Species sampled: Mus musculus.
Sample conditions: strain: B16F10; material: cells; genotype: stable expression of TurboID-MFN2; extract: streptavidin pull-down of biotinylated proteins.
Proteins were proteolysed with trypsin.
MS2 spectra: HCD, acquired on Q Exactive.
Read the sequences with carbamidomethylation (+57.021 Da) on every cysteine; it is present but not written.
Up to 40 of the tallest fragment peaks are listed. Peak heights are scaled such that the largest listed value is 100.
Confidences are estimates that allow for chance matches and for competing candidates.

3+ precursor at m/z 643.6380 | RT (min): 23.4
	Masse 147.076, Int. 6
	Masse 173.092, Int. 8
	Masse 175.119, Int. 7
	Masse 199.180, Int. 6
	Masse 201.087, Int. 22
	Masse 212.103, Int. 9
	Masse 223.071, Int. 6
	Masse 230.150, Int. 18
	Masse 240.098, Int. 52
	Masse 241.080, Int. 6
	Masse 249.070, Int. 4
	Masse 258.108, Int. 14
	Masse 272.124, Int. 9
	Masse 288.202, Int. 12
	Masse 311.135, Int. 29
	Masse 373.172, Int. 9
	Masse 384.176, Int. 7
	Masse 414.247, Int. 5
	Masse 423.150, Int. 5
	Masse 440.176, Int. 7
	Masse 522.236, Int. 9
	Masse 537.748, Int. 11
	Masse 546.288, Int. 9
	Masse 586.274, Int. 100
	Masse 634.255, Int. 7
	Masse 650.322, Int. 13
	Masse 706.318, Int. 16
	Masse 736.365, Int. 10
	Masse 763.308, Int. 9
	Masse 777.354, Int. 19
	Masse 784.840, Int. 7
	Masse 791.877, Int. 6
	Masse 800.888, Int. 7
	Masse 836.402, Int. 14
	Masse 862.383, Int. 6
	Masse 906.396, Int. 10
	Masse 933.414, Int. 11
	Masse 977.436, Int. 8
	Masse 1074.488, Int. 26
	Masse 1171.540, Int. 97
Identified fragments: y1 175.12; y2 288.20; y4 546.29; y5 706.32; y6 777.35; y7 906.40; y8 977.44; y9 1074.49; y9^2+ 537.75; y10 1171.54; y10^2+ 586.27; y11^2+ 650.32; y13^2+ 736.37; y14^2+ 800.89; y15^2+ 836.40; b2 258.11; y14-18^2+ 791.88; b2-18 240.10; b2-17 241.08; b3-18 311.14; b4-18 440.18; internal-AT 173.09; internal-AE 201.09; internal-TK 230.15; internal-AEA 272.12; internal-AEAT 373.17
Call: EQAEATKPPAEACEELR
Chance of being right: 99%
PTMs: only the fixed ones
Mass error: -1.2 ppm
Cleavages seen: 13 of 16
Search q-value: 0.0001
Source protein: Ankycorbin (Rai14, Q9EP71)
Protein positions: 564-580
Species: Mus musculus
Precursor neutral mass: 1927.892 Da
Order not shown by the fragments: E1-Q2, A5-T6